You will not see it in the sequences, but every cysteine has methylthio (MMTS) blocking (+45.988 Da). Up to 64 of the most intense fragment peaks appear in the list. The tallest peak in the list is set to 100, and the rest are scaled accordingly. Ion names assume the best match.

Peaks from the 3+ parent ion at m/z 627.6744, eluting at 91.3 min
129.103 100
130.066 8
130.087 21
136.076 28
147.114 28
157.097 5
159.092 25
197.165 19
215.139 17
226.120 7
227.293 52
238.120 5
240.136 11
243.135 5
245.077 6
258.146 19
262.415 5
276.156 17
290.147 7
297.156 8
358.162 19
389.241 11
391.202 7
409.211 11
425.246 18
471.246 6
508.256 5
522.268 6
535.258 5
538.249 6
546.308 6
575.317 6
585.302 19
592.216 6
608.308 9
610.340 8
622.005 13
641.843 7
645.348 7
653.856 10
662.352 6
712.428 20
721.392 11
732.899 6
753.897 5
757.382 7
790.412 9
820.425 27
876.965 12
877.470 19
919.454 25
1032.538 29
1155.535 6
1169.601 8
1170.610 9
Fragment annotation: {"y1": 147.114, "y2": 276.156, "y3": 389.241, "y4": 575.317, "y5": 662.352, "y6": 790.412, "y7": 919.454, "y8": 1032.538, "y9": 1169.601, "y9^2": 585.302, "y10^2": 641.843, "y13^2": 820.425, "y14^2": 876.965, "b6": 712.428, "b7^2": 425.246, "b9^2": 546.308, "b10^2": 610.340, "b11^2": 653.856, "y1-H2O": 129.103, "y1-NH3": 130.087, "y2-H2O": 258.146, "y8-NH3^2": 508.256, "y12-H2O^2": 753.897, "b11-NH3^2": 645.348, "precursor-NH3^3": 622.005, "int. EL-CO": 215.139, "int. EL": 243.135, "int. DE": 245.077, "int. IDE": 358.162, "int. IDEL": 471.246, "immonium W": 159.092, "y14^2+i": 877.470, "y9+i": 1170.610}
First choice: KIDELLHLEQSWLEK (probable, 85%) or KIDELLHLEQSWIEK (unlikely, 10%)
Mass alone cannot separate the I and L versions.
PTMs: none; Calculated monoisotopic mass: 1880.0044 Da; Precursor mass error: -1.6 ppm; Share of listed intensity explained: 70%; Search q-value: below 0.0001

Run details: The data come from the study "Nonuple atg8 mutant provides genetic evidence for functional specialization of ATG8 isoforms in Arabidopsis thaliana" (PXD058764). Sample origin: Arabidopsis thaliana. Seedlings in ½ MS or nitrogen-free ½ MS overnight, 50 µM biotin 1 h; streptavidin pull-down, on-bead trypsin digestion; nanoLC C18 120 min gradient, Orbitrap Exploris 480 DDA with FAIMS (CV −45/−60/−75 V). Sample details: strain: Col-0; material: seedlings, 7-day-old; extract: streptavidin pull-down of biotinylated proteins, on-bead trypsin digest. The peptides result from digestion with trypsin. Fragment spectra were generated by HCD and measured on Orbitrap Exploris 480.